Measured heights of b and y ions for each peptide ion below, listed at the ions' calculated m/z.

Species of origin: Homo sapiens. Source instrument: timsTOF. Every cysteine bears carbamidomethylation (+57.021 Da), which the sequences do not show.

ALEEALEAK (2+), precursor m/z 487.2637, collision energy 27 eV
1. [314.171,0.25] "b3"
2. [443.214,0.27] "b4"
3. [460.277,0.23] "y4"
4. [514.251,0.22] "b5"
5. [531.314,0.27] "y5"
6. [660.356,0.64] "y6"
7. [789.399,1.00] "y7"
8. [902.483,0.39] "y8"

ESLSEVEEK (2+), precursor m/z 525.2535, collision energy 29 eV
1. [405.198,0.64] "y3"
2. [504.266,0.59] "y4"
3. [633.309,0.58] "y5"
4. [720.341,0.36] "y6"
5. [833.425,1.00] "y7"
6. [920.457,0.61] "y8"

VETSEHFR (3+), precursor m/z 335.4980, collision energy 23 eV
1. [322.187,0.69] "y2"
2. [330.166,0.59] "b3"
3. [338.164,0.87] "y5^2"
4. [459.246,1.00] "y3"
5. [588.289,0.56] "y4"
6. [675.321,0.81] "y5"
7. [776.369,0.50] "y6"

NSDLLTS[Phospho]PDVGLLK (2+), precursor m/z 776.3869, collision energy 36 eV
1. [202.082,0.19] "b2"
2. [260.197,0.19] "y2"
3. [317.109,0.70] "b3"
4. [373.281,0.19] "y3"
5. [430.193,0.75] "b4"
6. [430.302,0.41] "y4"
7. [529.371,0.11] "y5"
8. [543.277,1.00] "b5"
9. [644.325,0.13] "b6"
10. [644.398,0.26] "y6"
11. [741.451,0.88] "y7"
12. [811.323,0.12] "b7"
13. [908.376,0.12] "b8"
14. [908.449,0.56] "y8"
15. [1009.497,0.82] "y9"
16. [1023.403,0.11] "b9"
17. [1122.471,0.13] "b10"
18. [1122.581,0.22] "y10"
19. [1179.493,0.12] "b11"
20. [1235.665,0.17] "y11"
21. [1292.577,0.13] "b12"
22. [1350.692,0.02] "y12"
23. [1405.661,0.10] "b13"
24. [1437.724,0.02] "y13"

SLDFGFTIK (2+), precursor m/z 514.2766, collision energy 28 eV
1. [316.150,0.32] "b3"
2. [508.313,0.77] "y4"
3. [565.334,0.92] "y5"
4. [712.403,0.63] "y6"
5. [827.430,1.00] "y7"
6. [940.514,0.50] "y8"

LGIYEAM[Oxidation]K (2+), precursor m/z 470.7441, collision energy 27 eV
1. [284.197,0.45] "b3"
2. [365.185,0.49] "y3"
3. [494.228,0.27] "y4"
4. [576.303,0.16] "b5"
5. [647.340,0.18] "b6"
6. [657.291,1.00] "y5"
7. [770.375,0.34] "y6"
8. [827.397,0.56] "y7"

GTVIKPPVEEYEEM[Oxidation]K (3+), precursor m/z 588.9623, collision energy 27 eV
1. [294.148,0.92] "y2"
2. [358.152,0.63] "y5^2"
3. [585.255,1.00] "y9^2"
4. [633.782,0.62] "y10^2"
5. [715.297,0.57] "y5"
6. [754.371,0.47] "y12^2"
7. [792.498,0.28] "b8"
8. [844.339,0.71] "y6"
9. [973.382,0.46] "y7"
10. [1169.503,0.70] "y9"
11. [1266.556,0.48] "y10"
12. [1394.651,0.66] "y11"

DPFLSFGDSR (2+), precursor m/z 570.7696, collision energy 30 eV
1. [262.151,0.47] "y2"
2. [360.155,0.50] "b3"
3. [434.199,0.40] "y4"
4. [473.239,0.28] "b4"
5. [581.268,0.52] "y5"
6. [668.300,1.00] "y6"
7. [707.340,0.47] "b6"
8. [781.384,0.45] "y7"
9. [928.452,0.36] "y8"
10. [1025.505,0.34] "y9"

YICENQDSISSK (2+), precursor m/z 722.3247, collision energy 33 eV
1. [434.261,0.46] "y4"
2. [437.185,0.57] "b3"
3. [521.293,0.43] "y5"
4. [566.228,0.42] "b4"
5. [764.378,0.42] "y7"
6. [878.421,0.37] "y8"
7. [1007.464,1.00] "y9"
8. [1010.388,0.50] "b8"
9. [1123.472,0.38] "b9"
10. [1167.495,0.74] "y10"
11. [1210.505,0.44] "b10"
12. [1280.579,0.37] "y11"

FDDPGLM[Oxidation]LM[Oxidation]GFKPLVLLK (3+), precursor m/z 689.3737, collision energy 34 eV
1. [263.103,0.25] "b2"
2. [373.281,0.22] "y3"
3. [378.130,1.00] "b3"
4. [472.349,0.16] "y4"
5. [475.182,0.10] "b4"
6. [532.204,0.08] "b5"
7. [581.357,0.40] "y10^2"
8. [645.288,0.18] "b6"
9. [682.486,0.26] "y6"
10. [711.417,0.18] "y12^2"
11. [767.959,0.39] "y13^2"
12. [792.323,0.11] "b7"
13. [796.469,0.31] "y14^2"
14. [810.581,0.19] "y7"
15. [844.996,0.67] "y15^2"
16. [847.420,0.18] "b15^2"
17. [902.509,0.23] "y16^2"
18. [957.650,0.08] "y8"
19. [960.023,0.13] "y17^2"
20. [960.504,0.08] "b17^2"
21. [1014.671,0.27] "y9"
22. [1109.464,0.07] "b10"
23. [1161.706,0.14] "y10"
24. [1256.533,0.15] "b11"

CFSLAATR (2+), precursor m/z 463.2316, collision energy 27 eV
1. [308.106,0.26] "b2"
2. [347.204,0.24] "y3"
3. [395.138,0.57] "b3"
4. [418.241,0.24] "y4"
5. [531.325,0.40] "y5"
6. [618.357,1.00] "y6"
7. [765.425,0.24] "y7"

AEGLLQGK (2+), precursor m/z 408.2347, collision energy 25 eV
1. [258.108,0.35] "b3"
2. [332.193,0.55] "y3"
3. [445.277,0.39] "y4"
4. [558.361,0.42] "y5"
5. [615.382,1.00] "y6"
6. [744.425,0.39] "y7"

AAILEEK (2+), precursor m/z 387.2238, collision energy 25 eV
1. [276.155,0.60] "y2"
2. [405.198,0.61] "y3"
3. [518.282,0.44] "y4"
4. [631.366,1.00] "y5"
5. [702.403,0.46] "y6"

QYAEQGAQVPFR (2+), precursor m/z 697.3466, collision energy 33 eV
1. [292.129,0.60] "b2"
2. [419.240,0.65] "y3"
3. [518.309,1.00] "y4"
4. [646.367,0.43] "y5"
5. [748.326,0.86] "b7"
6. [774.426,0.90] "y7"
7. [902.484,0.54] "y8"
8. [975.453,0.62] "b9"
9. [1031.527,0.54] "y9"
10. [1102.564,0.54] "y10"